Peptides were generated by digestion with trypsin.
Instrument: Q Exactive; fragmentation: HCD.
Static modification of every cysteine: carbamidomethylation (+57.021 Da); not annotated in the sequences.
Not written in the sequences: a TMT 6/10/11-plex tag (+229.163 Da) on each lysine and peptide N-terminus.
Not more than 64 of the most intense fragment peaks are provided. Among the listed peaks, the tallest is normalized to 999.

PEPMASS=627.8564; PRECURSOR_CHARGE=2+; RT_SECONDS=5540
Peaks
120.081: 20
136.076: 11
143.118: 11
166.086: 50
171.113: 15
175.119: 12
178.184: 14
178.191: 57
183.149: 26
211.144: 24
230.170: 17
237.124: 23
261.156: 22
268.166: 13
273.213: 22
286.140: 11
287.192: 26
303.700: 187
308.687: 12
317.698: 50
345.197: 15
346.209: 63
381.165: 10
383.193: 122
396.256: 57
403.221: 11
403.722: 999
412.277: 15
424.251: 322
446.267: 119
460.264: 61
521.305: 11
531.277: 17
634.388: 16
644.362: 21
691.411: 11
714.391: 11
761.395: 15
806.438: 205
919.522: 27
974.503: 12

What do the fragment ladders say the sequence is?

Taking the precursor at m/z 627.8564 with its charge of 2+, we get a neutral mass of 1253.698 Da.

b series from the N-terminal end, starting value H+ (1.007):
b1 287.192: +286.185 = G with the terminal +229.16
b2 424.251: +137.059 = H
b3 521.305: +97.054 = P
b4 634.388: +113.083 = L/I
b5 691.411: +57.023 = G
b6 806.438: +115.027 = D
b7 919.522: +113.084 = L/I
MH+ - H2O - last b ion: 317.17 = an open gap

These singly charged ions give only part of the sequence: GHPLGDL[gap 317.17]. Any L could be I.

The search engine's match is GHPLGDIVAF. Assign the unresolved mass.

317.17 = VAF (calculated 317.174)
Its calculated mass is 1253.697 Da, and the precursor gives 1253.698.

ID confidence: confident, 99%
Fragment ions:
imm F 120.081
int. LG-CO 143.118
y1 166.086
int. LG 171.113
int. PL-CO 183.149
int. PL 211.144
whole tag 230.170
y2 237.124
int. PLG 268.166
int. LGD 286.140
b1 287.192
b5++ 346.209
int. PLGD 383.193
a2 396.256
b6++ 403.722
b2 424.251
b7++ 460.264
b3 521.305
b4 634.388
b5 691.411
b6 806.438
b7 919.522